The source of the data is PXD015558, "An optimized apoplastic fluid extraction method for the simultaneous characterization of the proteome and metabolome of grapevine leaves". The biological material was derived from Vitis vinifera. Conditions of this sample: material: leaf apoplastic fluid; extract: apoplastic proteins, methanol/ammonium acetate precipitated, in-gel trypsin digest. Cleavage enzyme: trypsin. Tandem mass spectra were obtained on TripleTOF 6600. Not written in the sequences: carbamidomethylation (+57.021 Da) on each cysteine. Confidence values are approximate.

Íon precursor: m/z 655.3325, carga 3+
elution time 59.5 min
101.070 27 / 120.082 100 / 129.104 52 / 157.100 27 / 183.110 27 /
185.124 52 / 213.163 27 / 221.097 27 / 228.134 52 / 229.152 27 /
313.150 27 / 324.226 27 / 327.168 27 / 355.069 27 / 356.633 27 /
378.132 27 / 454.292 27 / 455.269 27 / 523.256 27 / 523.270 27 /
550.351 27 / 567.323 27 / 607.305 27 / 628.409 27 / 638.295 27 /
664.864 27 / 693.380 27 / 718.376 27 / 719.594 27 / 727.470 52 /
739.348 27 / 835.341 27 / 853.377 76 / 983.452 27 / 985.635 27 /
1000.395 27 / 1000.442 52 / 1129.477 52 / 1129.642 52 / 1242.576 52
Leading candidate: GVAIGNPLLEFNTDFNSR (secure)
Modified residues: none; Elemental formula: C87H134N24O28; Error: -2.2 ppm; Matched intensity: 44%; Cleavages seen: 9 of 17; Residues whose order the peaks leave open: G1-V2, I4-L8, F15-R18
Explained peaks: 120.08 -> immonium F; 129.10 -> a2; 157.10 -> b2; 228.13 -> b3; 324.23 -> int PLL; 523.26 -> y4; 638.30 -> y5; 739.35 -> y6; 835.34 -> y7-H2O; 853.38 -> y7; 983.45 -> y8-NH3; 1000.44 -> y8; 1129.48 -> y9; 1242.58 -> y10